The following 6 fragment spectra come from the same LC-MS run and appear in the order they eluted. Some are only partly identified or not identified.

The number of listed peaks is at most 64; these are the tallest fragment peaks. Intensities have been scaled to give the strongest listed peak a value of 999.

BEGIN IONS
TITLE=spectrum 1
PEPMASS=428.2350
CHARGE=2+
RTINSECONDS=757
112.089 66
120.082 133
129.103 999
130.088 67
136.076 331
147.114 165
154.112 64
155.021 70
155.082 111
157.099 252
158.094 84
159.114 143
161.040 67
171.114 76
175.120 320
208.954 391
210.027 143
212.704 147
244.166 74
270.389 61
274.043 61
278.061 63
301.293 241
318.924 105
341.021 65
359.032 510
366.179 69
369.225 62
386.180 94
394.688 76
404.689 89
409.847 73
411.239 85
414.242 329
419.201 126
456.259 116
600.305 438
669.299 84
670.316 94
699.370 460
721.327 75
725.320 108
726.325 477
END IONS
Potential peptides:
#1 GVVGEP[Oxidation]GPK | 75%
#2 something unlisted | 25%
Matched peaks: 147.114 is y1 +K | 244.166 is y2 +P | 414.242 is y4 +P[Oxidation]G | 600.305 is y6 +GE | 699.370 is y7 +V | 157.099 is b2 +GV | 130.088 is y1-NH3 | 129.103 is a2

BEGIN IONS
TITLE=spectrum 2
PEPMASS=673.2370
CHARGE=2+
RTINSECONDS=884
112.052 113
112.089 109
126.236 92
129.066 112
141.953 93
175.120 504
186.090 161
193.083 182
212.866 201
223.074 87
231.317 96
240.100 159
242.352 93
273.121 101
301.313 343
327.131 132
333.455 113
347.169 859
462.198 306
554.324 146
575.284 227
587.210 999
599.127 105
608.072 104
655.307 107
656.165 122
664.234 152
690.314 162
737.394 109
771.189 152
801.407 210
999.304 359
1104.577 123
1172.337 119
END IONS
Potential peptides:
#1 GDAC[Carbamidomethyl]DDDIDGDR and a sodium ion in place of a proton (+21.982 Da), position not fixed by the fragments | 40%
#2 something unlisted | 60%
Matched peaks: 175.120 is y1 +R | 347.169 is y3 +GD | 462.198 is y4 +D | 575.284 is y5 +I | 690.314 is y6 +D | 656.165 is b6 | 771.189 is b7 +D | 999.304 is b9 +ID | 273.121 is y2-NH3 | 664.234 is precursor-H2O++ | 112.089 is imm(R-NH3)

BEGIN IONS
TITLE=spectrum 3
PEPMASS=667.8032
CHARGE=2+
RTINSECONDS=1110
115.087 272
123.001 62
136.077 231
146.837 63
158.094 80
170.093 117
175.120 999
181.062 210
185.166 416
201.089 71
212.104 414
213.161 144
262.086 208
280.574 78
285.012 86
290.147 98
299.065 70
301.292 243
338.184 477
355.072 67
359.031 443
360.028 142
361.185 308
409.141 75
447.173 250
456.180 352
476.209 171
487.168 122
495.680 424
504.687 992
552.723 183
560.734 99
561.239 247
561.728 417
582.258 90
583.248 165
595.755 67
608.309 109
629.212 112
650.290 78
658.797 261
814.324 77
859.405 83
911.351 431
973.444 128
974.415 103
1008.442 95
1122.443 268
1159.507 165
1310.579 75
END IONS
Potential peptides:
#1 LVPNPGQEDADR with an aluminium ion in place of three protons (+23.958 Da); the site is not settled | 90%
Matched peaks: 175.120 is y1 +R | 290.147 is y2 +D | 361.185 is y3 +A | 476.209 is y4 +D | 629.212 is y5 +E[Cation:Al] | 911.351 is y8 +PGQ | 456.180 is y8++ | 1122.443 is y10 +PN | 561.728 is y10++ | 213.161 is b2 +LV | 859.405 is b8 | 974.415 is b9 +D | 158.094 is y1-NH3 | 447.173 is y8-H2O++ | 504.687 is y9-NH3++ | 552.723 is y10-H2O++ | 185.166 is a2 | 658.797 is precursor-H2O++ | 212.104 is PN internal

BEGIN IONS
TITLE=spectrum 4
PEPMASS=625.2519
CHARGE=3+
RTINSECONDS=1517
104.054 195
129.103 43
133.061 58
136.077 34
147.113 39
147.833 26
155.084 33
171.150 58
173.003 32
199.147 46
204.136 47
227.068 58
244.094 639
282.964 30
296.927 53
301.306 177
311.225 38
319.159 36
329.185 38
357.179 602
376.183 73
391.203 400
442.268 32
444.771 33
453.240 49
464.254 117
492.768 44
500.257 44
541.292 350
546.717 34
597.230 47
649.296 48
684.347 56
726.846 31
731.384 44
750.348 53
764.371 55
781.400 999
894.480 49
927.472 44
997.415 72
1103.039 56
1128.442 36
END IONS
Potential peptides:
#1 QGEN[Deamidated]GQMMSC[Carbamidomethyl]TC[Carbamidomethyl]LGN[Deamidated]GK | 55%
#2 QGENGQMMSC[Carbamidomethyl]TC[Carbamidomethyl]LGN[Deamidated]GK at M+1 | 25%
#3 something unlisted | 20%
Matched peaks, taking the likeliest candidate: 147.113 is y1 +K | 204.136 is y2 +G | 319.159 is y3 +N[Deamidated] | 376.183 is y4 +G | 649.296 is y6 +C[Carbamidomethyl]L | 750.348 is y7 +T | 997.415 is y9 +SC[Carbamidomethyl] | 1128.442 is y10 +M | 129.103 is y1-H2O | 597.230 is b6-H2O | 104.054 is imm(M)

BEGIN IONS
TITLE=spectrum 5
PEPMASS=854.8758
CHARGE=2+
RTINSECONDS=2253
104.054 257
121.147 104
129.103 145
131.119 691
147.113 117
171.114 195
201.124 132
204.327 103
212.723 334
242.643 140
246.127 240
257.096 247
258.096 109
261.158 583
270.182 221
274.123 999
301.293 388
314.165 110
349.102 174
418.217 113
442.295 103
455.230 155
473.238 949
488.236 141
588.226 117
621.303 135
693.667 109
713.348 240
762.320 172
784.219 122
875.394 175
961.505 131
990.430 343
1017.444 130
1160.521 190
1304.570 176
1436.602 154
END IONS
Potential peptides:
#1 LC[Carbamidomethyl]MGSGLN[Deamidated]LC[Carbamidomethyl]EPN[Deamidated]NK | 90%
#2 LC[Carbamidomethyl]MGSGLN[Deamidated]LC[Carbamidomethyl]EPNN[Deamidated]K | 5%
These differ only in where the modification sits.
Matched peaks, taking the likeliest candidate: 147.113 is y1 +K | 261.158 is y2 +N | 473.238 is y4 +PN[Deamidated] | 762.320 is y6 +C[Carbamidomethyl]E | 875.394 is y7 +L | 990.430 is y8 +N[Deamidated] | 1160.521 is y10 +GL | 1304.570 is y12 +GS | 274.123 is b2 +LC[Carbamidomethyl] | 129.103 is y1-H2O | 455.230 is y4-H2O | 588.226 is b6-H2O | 246.127 is a2 | 171.114 is GL internal | 349.102 is C[Carbamidomethyl]MG internal | 104.054 is imm(M)

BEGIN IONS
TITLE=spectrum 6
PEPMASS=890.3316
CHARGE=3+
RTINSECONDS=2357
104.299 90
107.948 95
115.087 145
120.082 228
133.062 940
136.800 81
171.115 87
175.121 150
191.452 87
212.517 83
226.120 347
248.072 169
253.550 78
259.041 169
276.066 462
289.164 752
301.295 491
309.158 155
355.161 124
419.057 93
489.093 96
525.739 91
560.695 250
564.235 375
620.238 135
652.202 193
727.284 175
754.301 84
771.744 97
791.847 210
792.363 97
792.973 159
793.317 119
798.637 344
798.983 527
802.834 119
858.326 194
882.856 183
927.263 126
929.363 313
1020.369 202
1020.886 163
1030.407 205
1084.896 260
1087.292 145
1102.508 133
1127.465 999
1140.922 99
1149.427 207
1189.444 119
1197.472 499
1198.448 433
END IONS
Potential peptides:
#1 DC[Carbamidomethyl]PQEC[Carbamidomethyl]DC[Carbamidomethyl]PPNFPTAMYC[Carbamidomethyl]DNR with a sodium ion in place of a proton (+21.982 Da) (unlocalised) | 90%
Matched peaks: 175.121 is y1 +R | 289.164 is y2 +N | 727.284 is y5 +YC[Carbamidomethyl]D | 858.326 is y6 +M | 929.363 is y7 +A | 1030.407 is y8 +T | 1127.465 is y9 +P | 564.235 is y9++ | 791.847 is y13++ | 1084.896 is y17++ | 1197.472 is y19++ +PQ | 798.637 is y19+++ | 276.066 is b2 +DC[Carbamidomethyl] | 652.202 is b5 +PQE[Cation:Na] | 927.263 is b7 +C[Carbamidomethyl]D | 1087.292 is b8 +C[Carbamidomethyl] | 248.072 is a2 | 226.120 is PQ internal | 309.158 is PPN internal | 120.082 is imm(F)

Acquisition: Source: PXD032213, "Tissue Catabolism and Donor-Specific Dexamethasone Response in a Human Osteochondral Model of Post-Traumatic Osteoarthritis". The sample is from Homo sapiens. Sample details: material: explant culture medium; clinical group: normal (Collins grade 0-1); treatment: mechanical injury + TNF-alpha/IL-6/sIL-6R; dose: 60% strain impact; 25 ng/mL TNF-alpha + 50 ng/mL IL-6 + 250 ng/mL sIL-6R; time: pooled medium days 3-21; medium: low-glucose phenol red-free DMEM. Enzyme used for proteolysis: trypsin. Instrument: Q Exactive HF-X; fragmentation: HCD.